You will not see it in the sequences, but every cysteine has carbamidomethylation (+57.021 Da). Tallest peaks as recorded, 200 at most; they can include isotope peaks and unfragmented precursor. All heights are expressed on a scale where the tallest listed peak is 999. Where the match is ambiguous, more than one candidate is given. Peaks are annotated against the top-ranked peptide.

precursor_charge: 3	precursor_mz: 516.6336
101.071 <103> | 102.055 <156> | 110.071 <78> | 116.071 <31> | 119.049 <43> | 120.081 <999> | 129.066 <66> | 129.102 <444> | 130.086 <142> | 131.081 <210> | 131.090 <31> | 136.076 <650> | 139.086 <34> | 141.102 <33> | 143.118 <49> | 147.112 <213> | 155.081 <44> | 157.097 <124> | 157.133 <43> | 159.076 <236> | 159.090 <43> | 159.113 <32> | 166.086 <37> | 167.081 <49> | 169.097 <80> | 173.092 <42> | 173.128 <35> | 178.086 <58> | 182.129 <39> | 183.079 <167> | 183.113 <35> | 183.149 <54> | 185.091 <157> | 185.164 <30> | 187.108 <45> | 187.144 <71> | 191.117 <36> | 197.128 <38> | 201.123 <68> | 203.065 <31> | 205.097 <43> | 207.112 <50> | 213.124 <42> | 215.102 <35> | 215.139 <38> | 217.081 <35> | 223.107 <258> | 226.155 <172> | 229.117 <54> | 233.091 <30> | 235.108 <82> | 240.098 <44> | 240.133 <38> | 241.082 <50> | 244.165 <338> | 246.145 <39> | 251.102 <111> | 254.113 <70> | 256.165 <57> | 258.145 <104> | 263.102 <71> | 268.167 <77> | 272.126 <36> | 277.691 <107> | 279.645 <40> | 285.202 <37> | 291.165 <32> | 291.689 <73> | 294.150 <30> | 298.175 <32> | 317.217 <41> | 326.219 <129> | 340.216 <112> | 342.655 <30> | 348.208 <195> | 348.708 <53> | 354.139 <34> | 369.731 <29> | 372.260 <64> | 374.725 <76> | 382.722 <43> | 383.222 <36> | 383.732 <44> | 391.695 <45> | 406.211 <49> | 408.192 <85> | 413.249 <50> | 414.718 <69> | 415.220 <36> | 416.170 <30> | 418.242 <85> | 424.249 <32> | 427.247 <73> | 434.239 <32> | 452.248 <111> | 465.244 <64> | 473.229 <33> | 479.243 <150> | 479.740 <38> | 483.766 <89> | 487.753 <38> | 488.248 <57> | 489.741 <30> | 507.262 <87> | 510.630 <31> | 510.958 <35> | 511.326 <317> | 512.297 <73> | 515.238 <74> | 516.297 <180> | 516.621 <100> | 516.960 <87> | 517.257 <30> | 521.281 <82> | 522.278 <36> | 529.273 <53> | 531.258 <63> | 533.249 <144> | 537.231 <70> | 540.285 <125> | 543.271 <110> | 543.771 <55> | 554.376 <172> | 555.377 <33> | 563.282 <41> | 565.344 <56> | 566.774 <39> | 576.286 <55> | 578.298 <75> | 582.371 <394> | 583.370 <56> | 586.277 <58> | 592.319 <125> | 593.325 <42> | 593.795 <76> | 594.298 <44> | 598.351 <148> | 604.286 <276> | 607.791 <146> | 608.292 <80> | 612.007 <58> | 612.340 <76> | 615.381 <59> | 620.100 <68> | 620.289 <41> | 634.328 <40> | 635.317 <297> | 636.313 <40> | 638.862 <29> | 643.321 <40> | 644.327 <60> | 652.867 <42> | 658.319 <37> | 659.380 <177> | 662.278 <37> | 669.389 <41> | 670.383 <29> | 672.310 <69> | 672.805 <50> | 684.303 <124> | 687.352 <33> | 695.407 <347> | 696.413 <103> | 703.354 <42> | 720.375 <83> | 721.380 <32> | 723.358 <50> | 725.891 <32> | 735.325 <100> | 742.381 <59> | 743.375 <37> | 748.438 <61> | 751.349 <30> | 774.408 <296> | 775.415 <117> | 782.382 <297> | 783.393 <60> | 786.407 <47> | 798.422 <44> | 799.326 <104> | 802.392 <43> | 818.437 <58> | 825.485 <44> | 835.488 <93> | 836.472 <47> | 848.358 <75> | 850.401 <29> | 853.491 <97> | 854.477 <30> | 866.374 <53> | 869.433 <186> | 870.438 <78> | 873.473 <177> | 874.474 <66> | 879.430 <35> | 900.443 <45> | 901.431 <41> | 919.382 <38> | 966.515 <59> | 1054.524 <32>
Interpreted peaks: 147.11: y1, 244.17: y2, 511.33: y5, 256.17: y5(2+), 598.35: y6, 695.41: y7, 348.21: y7(2+), 966.52: y10, 483.77: y10(2+), 285.20: b2, 582.37: b5, 291.69: b5(2+), 340.22: b6(2+), 383.73: b7(2+), 853.49: b8, 427.25: b8(2+), 652.87: b13(2+), 129.10: y1-18, 130.09: y1-17, 226.16: y2-18, 291.17: y6-17(2+), 382.72: y8-18(2+), 565.34: b5-17, 374.73: b7-18(2+), 418.24: b8-18(2+), 554.38: a5, 510.63: precursor-18(3+), 510.96: precursor-17(3+), 254.11: int(PSS-18), 268.17: int(PGL), 272.13: int(PSS), 298.18: int(PSL), 452.25: int(PSPGL), 131.09: y1-17 isotope, 348.71: y7(2+) isotope, 383.22: y8-18(2+) isotope, 555.38: a5 isotope, 583.37: b5 isotope, 696.41: y7 isotope
First choice: KRPSLPSSPSPGLPK (confidence 99%)
Modified residues: none | Chemical formula: C69H118N20O20 | Calculated mass: 1546.8831 Da | Precursor mass error: -2.7 ppm | Intensity explained: 26% | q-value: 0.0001 | Protein match: Transforming growth factor beta-1-induced transcript 1 protein (TGFB1I1, O43294) | Measured neutral mass: 1546.879 Da | Order taken from the database: K1-R2, P3-L5, P11-L13
Further peaks fit a co-eluting peptide: RM(+15.99)AGTAFDFENM(+15.99)K [z=3] - 294.15: y2, 408.19: y3, 533.25: b5, 537.23: y4, 604.29: b6, 684.30: y5, 799.33: y6

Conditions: The origin of the sample is Homo sapiens. Experimental condition: material: brain; extract: sarkosyl-insoluble fraction; method: label-free LC-MS/MS, Q Exactive Plus. The proteins underwent trypsin digestion. Dissociation method: HCD.